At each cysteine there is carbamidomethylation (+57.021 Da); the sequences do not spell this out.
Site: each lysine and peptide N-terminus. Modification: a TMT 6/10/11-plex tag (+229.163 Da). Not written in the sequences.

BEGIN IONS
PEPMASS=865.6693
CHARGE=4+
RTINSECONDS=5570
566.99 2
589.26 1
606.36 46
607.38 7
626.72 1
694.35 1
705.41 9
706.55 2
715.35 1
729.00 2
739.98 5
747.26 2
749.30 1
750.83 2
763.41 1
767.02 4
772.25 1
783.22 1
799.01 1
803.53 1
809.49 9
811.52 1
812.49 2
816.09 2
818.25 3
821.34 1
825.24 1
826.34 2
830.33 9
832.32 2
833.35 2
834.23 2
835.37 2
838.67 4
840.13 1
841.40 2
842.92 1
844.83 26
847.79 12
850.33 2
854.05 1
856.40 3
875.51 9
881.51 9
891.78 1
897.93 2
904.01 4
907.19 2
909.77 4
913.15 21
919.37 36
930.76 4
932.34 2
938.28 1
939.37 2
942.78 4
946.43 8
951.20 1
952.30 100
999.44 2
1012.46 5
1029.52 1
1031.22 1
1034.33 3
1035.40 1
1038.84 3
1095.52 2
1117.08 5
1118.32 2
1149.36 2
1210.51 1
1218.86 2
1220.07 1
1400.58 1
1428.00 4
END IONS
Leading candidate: M(ox)KPTHTM(ox)VNCWFCNQDTLVPYGNR (98%)
Theoretical neutral mass: 3458.6398 Da; Mass error: +2.4 ppm; Matched intensity: 64%; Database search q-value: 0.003; Taxon: Homo sapiens; Neutral mass: 3458.648 Da; Residues whose order the peaks leave open: M1-T4, H5-F12, C13-Q15, P20-R24
Assignments:
y5: 606.36
y5 isotope: 607.38
y6: 705.41
y6 isotope: 706.55
b15+++: 809.49
y7: 818.25
b16+++: 847.79
b17-H2O+++: 875.51
b17+++: 881.51
b18-H2O+++: 913.15
y8: 919.37
b4: 932.34
b19+++: 952.30
b12++: 1012.46
y9: 1034.33
y9 isotope: 1035.40

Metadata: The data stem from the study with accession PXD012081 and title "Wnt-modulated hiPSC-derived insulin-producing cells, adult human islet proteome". The sample is from Homo sapiens. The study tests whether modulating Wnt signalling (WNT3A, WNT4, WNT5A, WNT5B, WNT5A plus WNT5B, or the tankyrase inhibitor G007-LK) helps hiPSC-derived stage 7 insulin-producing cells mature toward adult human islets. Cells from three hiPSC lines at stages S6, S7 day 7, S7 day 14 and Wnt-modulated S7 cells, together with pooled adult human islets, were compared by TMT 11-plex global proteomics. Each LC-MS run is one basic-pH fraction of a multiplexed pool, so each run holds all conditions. Digested with trypsin. Instrument and fragmentation method: Orbitrap Fusion, CID. Fragment tolerance: 0.5 m/z.